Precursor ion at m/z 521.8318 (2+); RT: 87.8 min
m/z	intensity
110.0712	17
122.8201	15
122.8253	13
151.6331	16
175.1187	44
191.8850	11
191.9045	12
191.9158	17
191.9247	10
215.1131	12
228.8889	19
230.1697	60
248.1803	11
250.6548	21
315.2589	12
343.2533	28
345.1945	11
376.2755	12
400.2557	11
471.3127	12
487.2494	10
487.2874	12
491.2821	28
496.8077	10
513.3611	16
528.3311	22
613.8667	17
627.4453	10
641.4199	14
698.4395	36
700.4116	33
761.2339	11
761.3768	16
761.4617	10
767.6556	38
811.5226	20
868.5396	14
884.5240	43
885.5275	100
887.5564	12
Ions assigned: 175.1187 -> y1 +R | 700.4116 -> y7 | 343.2533 -> b1 +[TMT6plex]-L | 471.3127 -> b2 +Q | 528.3311 -> b3 +G | 641.4199 -> b4 +L | 698.4395 -> b5 +G | 811.5226 -> b6 +I | 868.5396 -> b7 +G | 215.1131 -> y2-NH3 | 315.2589 -> a1 | 230.1697 -> cleaved tag
Candidate: [TMT6plex]-LQGLGIGR, 99%
Calculated monoisotopic mass: 1041.6498 Da; Share of listed intensity explained: 37%; Bonds covered: 7 of 7; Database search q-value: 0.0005; Precursor neutral mass: 1041.649 Da; Residues the ladder does not order: none

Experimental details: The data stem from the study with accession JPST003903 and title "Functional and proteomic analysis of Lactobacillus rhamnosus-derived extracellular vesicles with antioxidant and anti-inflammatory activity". The biological material was derived from Lacticaseibacillus rhamnosus. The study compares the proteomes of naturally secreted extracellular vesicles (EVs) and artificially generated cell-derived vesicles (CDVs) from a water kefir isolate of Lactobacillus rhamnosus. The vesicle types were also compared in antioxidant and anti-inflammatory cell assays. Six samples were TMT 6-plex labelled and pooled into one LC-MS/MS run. The sample: strain: BS-Pro-8 (KCTC 15876BP); material: bacterial vesicles (extracellular vesicles and cell-derived vesicles, pooled); method: TMT 6-plex, nano-LC C18, Orbitrap Exploris 480; tmt channels: extracellular vesicles and cell-derived vesicles. For digestion, trypsin was used. The data were collected using HCD fragmentation.